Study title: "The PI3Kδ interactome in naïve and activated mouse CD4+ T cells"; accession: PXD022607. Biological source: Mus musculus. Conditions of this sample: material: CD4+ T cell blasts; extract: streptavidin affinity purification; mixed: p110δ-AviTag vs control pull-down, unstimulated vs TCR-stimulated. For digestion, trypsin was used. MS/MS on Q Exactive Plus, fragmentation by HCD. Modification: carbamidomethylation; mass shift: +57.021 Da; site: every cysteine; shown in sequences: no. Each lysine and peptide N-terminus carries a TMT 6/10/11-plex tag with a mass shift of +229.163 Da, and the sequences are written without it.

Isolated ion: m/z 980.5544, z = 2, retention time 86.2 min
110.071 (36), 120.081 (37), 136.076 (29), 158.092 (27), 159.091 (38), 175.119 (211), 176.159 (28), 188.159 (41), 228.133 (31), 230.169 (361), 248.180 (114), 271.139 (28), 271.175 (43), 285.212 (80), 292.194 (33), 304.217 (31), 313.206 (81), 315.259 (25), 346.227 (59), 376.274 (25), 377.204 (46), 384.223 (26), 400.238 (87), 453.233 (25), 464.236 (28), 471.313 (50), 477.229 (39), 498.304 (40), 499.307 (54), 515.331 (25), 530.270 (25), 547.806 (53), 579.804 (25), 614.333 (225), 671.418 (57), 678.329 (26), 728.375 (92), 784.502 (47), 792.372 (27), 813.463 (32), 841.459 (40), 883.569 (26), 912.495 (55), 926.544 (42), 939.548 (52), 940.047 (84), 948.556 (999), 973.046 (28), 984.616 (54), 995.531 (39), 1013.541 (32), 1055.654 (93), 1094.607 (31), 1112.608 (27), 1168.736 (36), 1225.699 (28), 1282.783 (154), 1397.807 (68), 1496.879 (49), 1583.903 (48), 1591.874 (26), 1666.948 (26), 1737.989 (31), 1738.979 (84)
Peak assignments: {"175.119": "y_1+ +R", "515.331": "y_4+ +NLI", "671.418": "y_6+ +GV", "784.502": "y_7+ +I", "883.569": "y_8+ +V", "984.616": "y_9+ +T", "1055.654": "y_10+ +A", "1168.736": "y_11+ +L", "1282.783": "y_12+ +N", "1397.807": "y_13+ +D", "1496.879": "y_14+ +V", "1583.903": "y_15+ +S", "377.204": "b_1+ +M[Oxidation]", "464.236": "b_2+ +S", "678.329": "b_4+ +VD", "792.372": "b_5+ +N", "158.092": "y_1-NH3+", "271.175": "y_2-NH3+", "498.304": "y_4-NH3+", "400.238": "b_2-CH4SO+", "499.307": "b_3-CH4SO+", "614.333": "b_4-CH4SO+", "728.375": "b_5-CH4SO+", "841.459": "b_6-CH4SO+", "912.495": "b_7-CH4SO+", "1013.541": "b_8-CH4SO+", "1112.608": "b_9-CH4SO+", "1225.699": "b_10-CH4SO+", "948.556": "precursor-CH4SO++", "271.139": "GVN internal", "384.223": "IGVN internal", "230.169": "intact tag"}
Leading candidate: M[Oxidation]SVDNLATVIGVNLIR
P(correct): 0.99
Elemental formula: C82[13C]4H151N22[15N]O26S
Calculated monoisotopic mass: 1959.1026 Da
Matched intensity: 70%
Backbone bonds with an ion: 12 of 15
Protein's organism: Mus musculus
Order not shown by the fragments: G11-V12, N13-I15